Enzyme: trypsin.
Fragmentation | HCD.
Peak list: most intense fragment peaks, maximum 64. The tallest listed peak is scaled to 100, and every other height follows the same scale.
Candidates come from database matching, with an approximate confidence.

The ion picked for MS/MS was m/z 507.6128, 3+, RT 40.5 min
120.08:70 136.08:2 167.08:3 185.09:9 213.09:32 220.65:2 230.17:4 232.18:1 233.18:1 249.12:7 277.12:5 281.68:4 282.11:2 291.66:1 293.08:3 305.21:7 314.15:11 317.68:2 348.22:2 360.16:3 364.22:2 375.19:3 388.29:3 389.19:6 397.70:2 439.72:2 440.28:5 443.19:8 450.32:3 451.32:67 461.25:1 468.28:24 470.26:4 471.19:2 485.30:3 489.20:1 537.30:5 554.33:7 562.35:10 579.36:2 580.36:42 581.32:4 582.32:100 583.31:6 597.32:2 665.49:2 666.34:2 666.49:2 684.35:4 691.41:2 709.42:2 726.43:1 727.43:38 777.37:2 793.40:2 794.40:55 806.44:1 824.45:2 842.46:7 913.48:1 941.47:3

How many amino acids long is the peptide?
Length: 7 residues.

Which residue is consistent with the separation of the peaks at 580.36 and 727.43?
Observed difference: 147.07. Matching residue: phenylalanine (F). Residue mass: 147.07.

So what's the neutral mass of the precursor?
1519.817 Da, where the mass equals 3 times (m/z − 1.00728).

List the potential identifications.
(+304.21)-YNPDFEK(+304.21) 0.99

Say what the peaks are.
120.08: Imm-F
136.08: Imm-Y
185.09: int PD-CO
213.09: int PD
249.12: int FE-CO
277.12: int FE
281.68: y(2)-H2O++
305.21: whole tag
360.16: int PDF
364.22: y(3)++
440.28: a(1)+
451.32: y(1)+
461.25: y(5)-H2O++
468.28: b(1)+
470.26: y(5)++
489.20: int PDFE
554.33: a(2)+
562.35: y(2)-H2O+
580.36: y(2)+
582.32: b(2)+
709.42: y(3)-H2O+
727.43: y(3)+
777.37: b(4)-NH3+
794.40: b(4)+
824.45: y(4)-H2O+
842.46: y(4)+
913.48: a(5)+
941.47: b(5)+

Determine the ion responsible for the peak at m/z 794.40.
The peak at m/z 794.40 is the ion b(4)+, which here means the first 4 residues (YNPD), charge 1+.

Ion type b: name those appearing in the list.
b1, b2, b4 and b5.

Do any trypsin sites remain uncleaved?
Zero missed sites.

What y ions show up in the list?
y1, y2, y3, y4 and y5.